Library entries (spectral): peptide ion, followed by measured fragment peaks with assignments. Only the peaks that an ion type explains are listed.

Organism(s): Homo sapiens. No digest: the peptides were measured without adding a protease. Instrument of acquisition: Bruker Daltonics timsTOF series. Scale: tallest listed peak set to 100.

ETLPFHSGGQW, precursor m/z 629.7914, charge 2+
[1054.491,17.8%] = b10
[1036.477,27.7%] = b10-H2O
[1029.480,3.3%] = y9 M+1
[1028.492,17.1%] = y9
[1011.459,3.9%] = y9-NH3
[926.432,6.5%] = b9
[915.400,100.0%] = y8
[908.424,10.4%] = b9-H2O
[898.384,42.1%] = y8-NH3
[897.393,4.4%] = y8-H2O
[851.397,5.6%] = b8-H2O
[818.354,11.4%] = y7
[801.324,3.8%] = y7-NH3
[794.379,5.8%] = b7-H2O
[707.347,4.5%] = b6-H2O
[671.281,9.3%] = y6
[654.261,3.9%] = y6-NH3
[583.255,8.4%] = internal-PFHSGG
[382.184,8.2%] = internal-PFH
[326.167,7.0%] = b3-H2O
Probability: 0.99

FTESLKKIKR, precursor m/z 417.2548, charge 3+
[1102.689,100.0%] = y9
[1084.663,12.7%] = y9-H2O
[983.618,30.4%] = y8-H2O
[872.596,26.2%] = y7
[785.570,13.2%] = y6
[672.480,46.2%] = y5
[655.466,8.5%] = y5-NH3
[544.383,37.4%] = y4
[501.319,38.2%] = y8++
[436.802,8.3%] = y7++
Probability: 0.99

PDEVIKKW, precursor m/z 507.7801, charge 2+
[1014.554,100.0%] = prec
[917.505,52.2%] = y7
[899.498,4.4%] = y7-H2O
[810.469,21.6%] = b7
[802.470,28.2%] = y6
[682.368,3.6%] = b6
[673.434,14.0%] = y5
[574.369,16.6%] = y4
[461.281,12.2%] = y3
[441.193,20.2%] = b4
[413.202,5.0%] = a4
[344.139,7.7%] = internal-DEV
[342.125,26.3%] = b3
[333.188,9.0%] = y2
Probability: 0.99